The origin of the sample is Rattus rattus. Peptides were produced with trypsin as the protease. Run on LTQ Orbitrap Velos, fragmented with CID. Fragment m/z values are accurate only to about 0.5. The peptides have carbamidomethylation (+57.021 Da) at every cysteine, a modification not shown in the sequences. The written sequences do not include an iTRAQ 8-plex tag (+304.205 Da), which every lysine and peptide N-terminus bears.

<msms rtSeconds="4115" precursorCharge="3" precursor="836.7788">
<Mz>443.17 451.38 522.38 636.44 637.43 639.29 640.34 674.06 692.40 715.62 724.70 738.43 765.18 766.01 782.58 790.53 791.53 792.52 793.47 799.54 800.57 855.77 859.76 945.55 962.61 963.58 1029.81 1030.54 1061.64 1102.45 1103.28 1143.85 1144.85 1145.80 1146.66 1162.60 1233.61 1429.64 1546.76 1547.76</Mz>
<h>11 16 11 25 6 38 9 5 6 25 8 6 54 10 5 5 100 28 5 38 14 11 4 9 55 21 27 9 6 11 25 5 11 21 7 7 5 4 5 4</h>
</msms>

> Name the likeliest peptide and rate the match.
CNLVPTDEITVYYNAK
Certainty: 99%

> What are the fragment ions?
m/z 451.38: y1 +K
m/z 522.38: y2 +A
m/z 636.44: y3 +N
m/z 799.54: y4 +Y
m/z 962.61: y5 +Y
m/z 1061.64: y6 +V
m/z 1162.60: y7 +T
m/z 859.76: y12(2+)
m/z 692.40: b3 +CNL
m/z 791.53: b4 +V
m/z 1233.61: b8
m/z 674.06: b9(2+) +I
m/z 724.70: b10(2+) +T
m/z 1546.76: b11 +V
m/z 855.77: b12(2+) +Y
m/z 1029.81: b15(2+) +YNA
m/z 782.58: y4-NH3
m/z 945.55: y5-NH3
m/z 715.62: b10-H2O(2+)
m/z 765.18: b11-H2O(2+)
m/z 637.43: y3 isotope
m/z 792.52: b4 isotope
m/z 800.57: y4 isotope
m/z 963.58: y5 isotope
m/z 1547.76: b11 isotope

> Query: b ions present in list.
b3, b4, b8, b9, b10, b11, b12 and b15.